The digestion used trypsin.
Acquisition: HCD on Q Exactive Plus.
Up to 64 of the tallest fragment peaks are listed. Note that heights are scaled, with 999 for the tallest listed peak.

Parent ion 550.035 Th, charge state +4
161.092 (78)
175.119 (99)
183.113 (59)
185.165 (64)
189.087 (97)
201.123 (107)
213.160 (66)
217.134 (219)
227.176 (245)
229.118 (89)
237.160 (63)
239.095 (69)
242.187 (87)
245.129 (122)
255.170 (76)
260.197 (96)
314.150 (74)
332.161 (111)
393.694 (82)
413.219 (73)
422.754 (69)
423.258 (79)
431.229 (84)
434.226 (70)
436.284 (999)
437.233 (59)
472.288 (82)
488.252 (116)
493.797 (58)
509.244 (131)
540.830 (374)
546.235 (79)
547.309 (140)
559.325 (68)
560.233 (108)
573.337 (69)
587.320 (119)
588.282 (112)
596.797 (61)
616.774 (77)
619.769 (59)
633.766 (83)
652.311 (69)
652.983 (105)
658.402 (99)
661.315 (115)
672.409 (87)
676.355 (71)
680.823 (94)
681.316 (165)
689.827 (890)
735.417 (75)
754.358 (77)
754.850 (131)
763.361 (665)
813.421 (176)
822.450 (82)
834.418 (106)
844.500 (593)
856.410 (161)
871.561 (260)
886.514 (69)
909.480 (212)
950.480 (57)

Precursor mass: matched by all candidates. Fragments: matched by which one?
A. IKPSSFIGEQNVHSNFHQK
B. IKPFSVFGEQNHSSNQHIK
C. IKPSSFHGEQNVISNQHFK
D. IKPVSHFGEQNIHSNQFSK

Pick B, IKPFSVFGEQNHSSNQHIK.

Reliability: 99%
Assignments: 689.827 (y12(2+)), 763.361 (y13(2+)), 813.421 (y7), 681.316 (y12-NH3(2+)), 856.410 (y15(2+)), 754.850 (y13-NH3(2+)), 509.244 (y13(3+)), 661.315 (y11(2+)), 588.282 (y10-NH3(2+)), 332.161 (internal-PFS), 260.197 (y2), 680.823 (y12-H2O(2+)), 672.409 (b6), 242.187 (b2), 431.229 (internal-PFSV), 754.358 (y13-H2O(2+)), 314.150 (internal-PFS-H2O), 652.311 (y11-H2O(2+)), 573.337 (b5), 596.797 (y10(2+)), 950.480 (y8)